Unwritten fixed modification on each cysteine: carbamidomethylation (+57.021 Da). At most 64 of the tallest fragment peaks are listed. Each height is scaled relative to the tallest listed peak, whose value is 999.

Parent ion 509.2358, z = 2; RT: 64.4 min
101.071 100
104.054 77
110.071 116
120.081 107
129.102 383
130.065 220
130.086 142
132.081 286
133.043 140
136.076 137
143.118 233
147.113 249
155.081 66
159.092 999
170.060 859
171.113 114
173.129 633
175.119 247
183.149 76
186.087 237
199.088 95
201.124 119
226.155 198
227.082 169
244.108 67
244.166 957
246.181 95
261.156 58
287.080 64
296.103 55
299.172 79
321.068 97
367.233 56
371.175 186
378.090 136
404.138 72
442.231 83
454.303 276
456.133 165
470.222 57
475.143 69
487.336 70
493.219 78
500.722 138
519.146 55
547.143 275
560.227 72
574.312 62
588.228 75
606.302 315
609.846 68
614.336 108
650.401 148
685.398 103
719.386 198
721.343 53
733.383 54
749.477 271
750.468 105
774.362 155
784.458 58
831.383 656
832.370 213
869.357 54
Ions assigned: 129.102 is y1-H2O | 130.086 is y1-NH3 | 133.043 is imm(C(cam)) | 147.113 is y1 | 159.092 is imm(W) | 226.155 is y2-H2O | 244.108 is b2 | 244.166 is y2 | 371.175 is internal-CPL | 378.090 is internal-GCC | 404.138 is b3 | 454.303 is y4 | 475.143 is internal-GCCP | 500.722 is p-NH3++ | 614.336 is y5 | 774.362 is y6 | 831.383 is y7
Top candidate: WGCCPLPK (confident, 99%)
Molecular formula: C45H68N12O11S2 | Monoisotopic mass: 1016.4572 Da | Precursor error: -0.1 ppm | Explained intensity: 41% | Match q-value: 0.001 | Protein: Granulins domain-containing protein (DPMN_059675, A0A9D4C4F7)

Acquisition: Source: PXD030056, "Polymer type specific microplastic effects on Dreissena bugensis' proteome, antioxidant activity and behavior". The material is from Dreissena rostriformis bugensis. Sample conditions: material: digestive gland. Proteins were subjected to digestion with trypsin. Measured on Q Exactive HF-X.